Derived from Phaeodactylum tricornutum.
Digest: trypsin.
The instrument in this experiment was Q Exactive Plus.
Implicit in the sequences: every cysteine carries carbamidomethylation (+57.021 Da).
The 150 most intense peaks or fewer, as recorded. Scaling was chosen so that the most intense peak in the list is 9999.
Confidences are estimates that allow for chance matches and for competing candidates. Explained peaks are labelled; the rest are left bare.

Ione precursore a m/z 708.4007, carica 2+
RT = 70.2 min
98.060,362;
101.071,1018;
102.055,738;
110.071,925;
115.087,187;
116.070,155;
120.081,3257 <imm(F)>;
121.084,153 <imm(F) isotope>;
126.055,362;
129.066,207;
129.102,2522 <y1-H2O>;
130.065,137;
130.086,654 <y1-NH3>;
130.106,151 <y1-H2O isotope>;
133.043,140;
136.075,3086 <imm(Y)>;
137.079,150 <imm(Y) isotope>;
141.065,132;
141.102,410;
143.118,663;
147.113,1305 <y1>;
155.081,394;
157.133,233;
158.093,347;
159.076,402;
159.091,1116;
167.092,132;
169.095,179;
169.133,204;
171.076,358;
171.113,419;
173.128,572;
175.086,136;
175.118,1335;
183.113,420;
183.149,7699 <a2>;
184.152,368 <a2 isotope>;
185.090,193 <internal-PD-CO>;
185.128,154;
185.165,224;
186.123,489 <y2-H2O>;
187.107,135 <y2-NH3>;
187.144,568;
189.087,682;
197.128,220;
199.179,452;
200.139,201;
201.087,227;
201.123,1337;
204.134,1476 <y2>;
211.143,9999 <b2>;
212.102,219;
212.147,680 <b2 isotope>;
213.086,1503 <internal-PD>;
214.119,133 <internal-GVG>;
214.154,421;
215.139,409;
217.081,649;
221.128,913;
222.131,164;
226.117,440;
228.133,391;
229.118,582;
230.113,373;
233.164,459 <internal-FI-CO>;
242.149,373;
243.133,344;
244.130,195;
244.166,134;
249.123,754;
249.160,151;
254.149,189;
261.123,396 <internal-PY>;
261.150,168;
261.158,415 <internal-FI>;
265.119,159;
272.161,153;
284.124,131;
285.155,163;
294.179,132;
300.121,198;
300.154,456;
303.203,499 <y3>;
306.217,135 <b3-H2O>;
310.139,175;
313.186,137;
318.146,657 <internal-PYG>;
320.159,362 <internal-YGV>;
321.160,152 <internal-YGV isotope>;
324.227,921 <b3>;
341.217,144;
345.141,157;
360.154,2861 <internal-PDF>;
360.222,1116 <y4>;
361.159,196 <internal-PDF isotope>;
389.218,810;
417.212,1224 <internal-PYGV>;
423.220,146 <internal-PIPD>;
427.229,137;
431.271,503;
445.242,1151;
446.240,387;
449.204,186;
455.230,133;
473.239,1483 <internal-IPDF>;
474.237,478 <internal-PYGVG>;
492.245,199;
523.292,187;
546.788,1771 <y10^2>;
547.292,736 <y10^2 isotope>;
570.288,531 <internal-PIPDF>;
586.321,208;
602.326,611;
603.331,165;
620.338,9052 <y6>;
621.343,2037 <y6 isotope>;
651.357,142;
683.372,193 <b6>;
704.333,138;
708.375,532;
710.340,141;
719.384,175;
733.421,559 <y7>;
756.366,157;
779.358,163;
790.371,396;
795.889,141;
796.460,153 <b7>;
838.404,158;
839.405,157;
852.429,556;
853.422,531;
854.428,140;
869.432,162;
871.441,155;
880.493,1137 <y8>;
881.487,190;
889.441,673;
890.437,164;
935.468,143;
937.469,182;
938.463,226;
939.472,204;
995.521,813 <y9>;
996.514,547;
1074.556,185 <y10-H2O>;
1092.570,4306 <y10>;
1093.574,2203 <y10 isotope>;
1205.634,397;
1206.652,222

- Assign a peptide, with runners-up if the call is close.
  IPIPDFIPYGVGK (very high, 99%)

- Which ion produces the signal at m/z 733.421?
  m/z 733.421 is identified as y7, representing the last 7 residues (IPYGVGK), charge 1+.

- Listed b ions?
  b2, b3, b6 and b7.